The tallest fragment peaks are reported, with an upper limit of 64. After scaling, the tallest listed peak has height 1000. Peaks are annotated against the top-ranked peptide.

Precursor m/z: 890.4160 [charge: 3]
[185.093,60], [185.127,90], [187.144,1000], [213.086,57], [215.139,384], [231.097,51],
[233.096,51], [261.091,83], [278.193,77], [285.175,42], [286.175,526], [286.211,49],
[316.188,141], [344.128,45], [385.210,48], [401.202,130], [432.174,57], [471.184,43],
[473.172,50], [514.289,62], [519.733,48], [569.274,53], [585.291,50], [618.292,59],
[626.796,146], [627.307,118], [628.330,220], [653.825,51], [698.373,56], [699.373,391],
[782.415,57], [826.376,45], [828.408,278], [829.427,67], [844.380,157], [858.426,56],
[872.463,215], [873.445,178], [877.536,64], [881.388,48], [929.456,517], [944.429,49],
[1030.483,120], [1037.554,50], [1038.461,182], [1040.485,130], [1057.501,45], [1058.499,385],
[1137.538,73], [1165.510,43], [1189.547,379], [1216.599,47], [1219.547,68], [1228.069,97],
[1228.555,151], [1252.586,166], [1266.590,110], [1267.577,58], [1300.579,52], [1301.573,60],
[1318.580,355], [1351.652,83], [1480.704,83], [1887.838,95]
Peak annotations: {"185.127": "y1", "286.175": "y2", "401.202": "y3", "514.289": "y4", "628.330": "y5", "699.373": "y6", "828.408": "y7", "929.456": "y8", "1058.499": "y9", "1189.547": "y10", "1318.580": "y11", "1887.838": "y17", "944.429": "y17++", "1228.069": "y22++", "215.139": "b2", "316.188": "b3", "782.415": "b7", "1252.586": "b12", "626.796": "b12++", "1351.652": "b13", "1480.704": "b14", "1040.485": "y9-H2O", "1300.579": "y11-H2O", "1301.573": "y11-NH3", "1219.547": "y22-NH3++", "385.210": "b4-H2O", "618.292": "b12-NH3++", "187.144": "a2", "185.093": "internal-PS", "213.086": "internal-ET-H2O", "231.097": "internal-ET", "233.096": "internal-EM-CO", "261.091": "internal-EM", "432.174": "internal-TSQD", "471.184": "internal-PSGND"}
Sequence: TITSQDK(+8.01)PSGNDVEMETEANLDTR(+10.01)
Confidence: 99%
Modifications: a heavy SILAC label on K7 and a heavy SILAC label on R24
Theoretical neutral mass: 2668.2253 Da
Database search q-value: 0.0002
Neutral mass: 2668.226 Da
Stretches of unproven order: T1-I2, S4-K7, P8-D12

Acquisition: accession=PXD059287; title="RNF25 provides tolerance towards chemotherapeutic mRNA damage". The biological source of the sample is Homo sapiens. Sample details: strain: HAP1; material: cells; dose: 5 µM; time: 4 hours; extract: diGly (ubiquitin remnant) peptide enrichment. Digestion protease: trypsin. The instrument was Q Exactive Plus, and the fragmentation method was HCD.